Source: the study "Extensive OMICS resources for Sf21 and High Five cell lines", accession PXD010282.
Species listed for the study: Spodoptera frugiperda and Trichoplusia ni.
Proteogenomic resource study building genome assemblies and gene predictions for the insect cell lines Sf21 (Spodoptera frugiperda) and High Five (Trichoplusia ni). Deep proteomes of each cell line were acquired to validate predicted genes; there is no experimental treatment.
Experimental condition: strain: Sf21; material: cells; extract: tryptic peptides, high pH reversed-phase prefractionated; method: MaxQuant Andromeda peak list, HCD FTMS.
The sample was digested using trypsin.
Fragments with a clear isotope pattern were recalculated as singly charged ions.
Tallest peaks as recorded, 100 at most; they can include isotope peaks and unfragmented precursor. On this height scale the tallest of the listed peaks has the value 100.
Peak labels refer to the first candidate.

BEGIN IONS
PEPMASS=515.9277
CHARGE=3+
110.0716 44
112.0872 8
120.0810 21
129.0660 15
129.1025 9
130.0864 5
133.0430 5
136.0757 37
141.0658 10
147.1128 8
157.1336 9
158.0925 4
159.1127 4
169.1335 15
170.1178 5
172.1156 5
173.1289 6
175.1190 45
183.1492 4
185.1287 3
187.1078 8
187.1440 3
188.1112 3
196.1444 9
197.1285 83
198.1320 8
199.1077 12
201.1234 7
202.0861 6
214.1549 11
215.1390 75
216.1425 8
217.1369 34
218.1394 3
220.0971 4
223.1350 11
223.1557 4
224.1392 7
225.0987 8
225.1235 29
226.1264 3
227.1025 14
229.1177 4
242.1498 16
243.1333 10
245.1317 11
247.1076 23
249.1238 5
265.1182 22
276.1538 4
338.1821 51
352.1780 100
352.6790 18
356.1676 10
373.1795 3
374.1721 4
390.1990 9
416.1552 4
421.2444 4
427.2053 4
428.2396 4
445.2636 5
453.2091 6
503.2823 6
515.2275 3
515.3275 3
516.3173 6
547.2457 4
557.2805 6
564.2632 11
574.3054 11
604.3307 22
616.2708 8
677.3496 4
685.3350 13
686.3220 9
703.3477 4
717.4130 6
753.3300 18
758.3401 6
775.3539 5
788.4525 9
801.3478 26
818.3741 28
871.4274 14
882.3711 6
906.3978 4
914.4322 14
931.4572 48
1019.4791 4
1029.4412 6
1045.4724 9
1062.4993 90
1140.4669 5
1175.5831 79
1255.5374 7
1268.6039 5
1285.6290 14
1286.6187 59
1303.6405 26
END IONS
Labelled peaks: y1 at 175.1190 | y3 at 445.2636 | y3²⁺ at 223.1350 | y4 at 574.3054 | y5 at 703.3477 | y5²⁺ at 352.1780 | y6 at 818.3741 | y7 at 931.4572 | y8 at 1062.4993 | y9 at 1175.5831 | y10 at 1303.6405 | b2 at 243.1333 | y1-NH3 at 158.0925 | y3-NH3 at 428.2396 | y4-NH3 at 557.2805 | y5-H2O at 685.3350 | y6-NH3 at 801.3478 | y7-NH3 at 914.4322 | y8-NH3 at 1045.4724 | y10-H2O at 1285.6290 | y10-NH3 at 1286.6187 | b2-H2O at 225.1235 | a2 at 215.1390 | int ID-CO at 201.1234 | int LQ-CO at 214.1549 | int LM-CO at 217.1369 | int ID at 229.1177 | int LQ at 242.1498 | int LM at 245.1317 | immonium R-NH3 at 112.0872 | a2 iso1 at 216.1425 | int LM-CO iso1 at 218.1394 | b2-H2O iso1 at 226.1264 | y5²⁺ iso1 at 352.6790
Assignment: ELQLMIDEENRR
How sure: 0.99
Modifications: none | Intensity explained: 55% | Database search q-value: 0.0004 | Measured neutral mass: 1544.761 Da | Order taken from the database: E1-L2, N10-R11